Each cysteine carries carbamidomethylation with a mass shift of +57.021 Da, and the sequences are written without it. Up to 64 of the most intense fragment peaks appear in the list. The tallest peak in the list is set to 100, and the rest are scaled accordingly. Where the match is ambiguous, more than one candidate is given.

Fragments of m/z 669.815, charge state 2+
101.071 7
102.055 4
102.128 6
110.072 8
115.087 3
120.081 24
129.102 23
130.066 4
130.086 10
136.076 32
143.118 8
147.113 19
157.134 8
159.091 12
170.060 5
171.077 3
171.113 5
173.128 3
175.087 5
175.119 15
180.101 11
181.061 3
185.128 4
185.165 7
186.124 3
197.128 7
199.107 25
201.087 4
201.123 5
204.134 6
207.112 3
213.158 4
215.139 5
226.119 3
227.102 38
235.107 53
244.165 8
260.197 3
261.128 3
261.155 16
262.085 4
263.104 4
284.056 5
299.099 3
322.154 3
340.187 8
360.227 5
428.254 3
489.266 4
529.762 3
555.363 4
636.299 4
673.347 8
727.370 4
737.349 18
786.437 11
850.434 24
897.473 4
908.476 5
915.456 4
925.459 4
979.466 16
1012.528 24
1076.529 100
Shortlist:
- DFPELTM(ox)EVGGK	99%
Mods: oxidation on M7; Calculated mass: 1337.6173 Da; Bond coverage: 9 of 11; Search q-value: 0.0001
Matched peaks: 147.113 -> y1 | 204.134 -> y2 | 261.155 -> y3 | 360.227 -> y4 | 489.266 -> y5 | 636.299 -> y6 | 737.349 -> y7 | 850.434 -> y8 | 1076.529 -> y10 | 263.104 -> b2 | 129.102 -> y1-H2O | 130.086 -> y1-NH3 | 186.124 -> y2-H2O | 673.347 -> y7-CH4SO | 786.437 -> y8-CH4SO | 1012.528 -> y10-CH4SO | 529.762 -> y10-H2O++ | 235.107 -> a2 | 197.128 -> int LT-H2O | 199.107 -> int PE-CO | 215.139 -> int LT | 227.102 -> int PE | 340.187 -> int PEL | 102.055 -> Imm-E | 120.081 -> Imm-F

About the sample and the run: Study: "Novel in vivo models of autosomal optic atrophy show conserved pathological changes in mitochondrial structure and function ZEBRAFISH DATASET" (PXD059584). Source species: Danio rerio. Conditions of this sample: material: larval heads. Digestion enzyme: trypsin. Mass spectrometer: Q Exactive. The peak lists were processed by MaxQuant, which moves fragments of known charge to their 1+ m/z.